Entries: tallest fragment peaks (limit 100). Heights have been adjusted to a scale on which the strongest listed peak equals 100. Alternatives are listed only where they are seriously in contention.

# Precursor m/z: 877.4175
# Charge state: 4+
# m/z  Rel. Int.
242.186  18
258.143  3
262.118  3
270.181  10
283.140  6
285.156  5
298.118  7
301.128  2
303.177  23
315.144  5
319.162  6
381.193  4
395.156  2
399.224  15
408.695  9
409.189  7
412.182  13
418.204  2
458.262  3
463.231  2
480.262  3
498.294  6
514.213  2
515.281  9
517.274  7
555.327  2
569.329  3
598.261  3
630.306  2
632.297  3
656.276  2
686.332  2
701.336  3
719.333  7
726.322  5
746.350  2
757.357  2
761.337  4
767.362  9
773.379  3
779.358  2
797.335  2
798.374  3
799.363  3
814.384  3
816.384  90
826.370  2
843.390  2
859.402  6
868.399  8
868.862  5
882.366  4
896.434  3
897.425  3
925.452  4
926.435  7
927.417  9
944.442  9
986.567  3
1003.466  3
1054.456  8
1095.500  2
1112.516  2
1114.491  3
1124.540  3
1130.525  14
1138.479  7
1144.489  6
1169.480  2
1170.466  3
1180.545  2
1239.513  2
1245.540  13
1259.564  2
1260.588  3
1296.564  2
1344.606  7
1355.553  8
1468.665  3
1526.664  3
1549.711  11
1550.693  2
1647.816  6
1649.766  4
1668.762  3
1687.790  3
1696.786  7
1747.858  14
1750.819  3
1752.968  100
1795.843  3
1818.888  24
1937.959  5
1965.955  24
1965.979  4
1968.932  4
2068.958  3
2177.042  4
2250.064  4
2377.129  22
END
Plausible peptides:
* (cam)-VLEVASGSGQHAAHFAQAFPNAEWQPSDVDQR, 0.75
Observed mass: 3505.641 Da
Explained peaks:
ion	m/z
a2	242.186
internal-VAS	258.143
b2	270.181
internal-PNA	283.140
y2	303.177
internal-WQ	315.144
b3	399.224
y7 2+	408.695
internal-PNAE	412.182
y3	418.204
b4	498.294
internal-PSDVD	514.213
y4	517.274
b5	569.329
internal-PNAEW	598.261
y5	632.297
y6	719.333
internal-PNAEWQ	726.322
y7-H2O	798.374
y7-NH3	799.363
y7	816.384
y8-H2O	926.435
y8-NH3	927.417
y8	944.442
y9-H2O	1112.516
b22 2+	1124.540
y9	1130.525
b23-NH3 2+	1180.545
y10	1259.564
b17	1747.858
b18	1818.888
a19	1937.959
b19	1965.955
b21	2177.042
b23	2377.129

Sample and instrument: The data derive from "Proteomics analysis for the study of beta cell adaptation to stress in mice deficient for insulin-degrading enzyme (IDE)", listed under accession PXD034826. The biological source of the sample is Mus musculus. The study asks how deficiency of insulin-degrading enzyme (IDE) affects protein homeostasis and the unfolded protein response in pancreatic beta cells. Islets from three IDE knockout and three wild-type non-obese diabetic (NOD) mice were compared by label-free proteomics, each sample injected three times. Recorded for this sample: strain: NOD; material: pancreatic islets. Peptides were produced with trypsin as the protease. Data were collected on timsTOF. Multiply charged fragments may be listed at their singly charged m/z, since the data were charge-deconvoluted.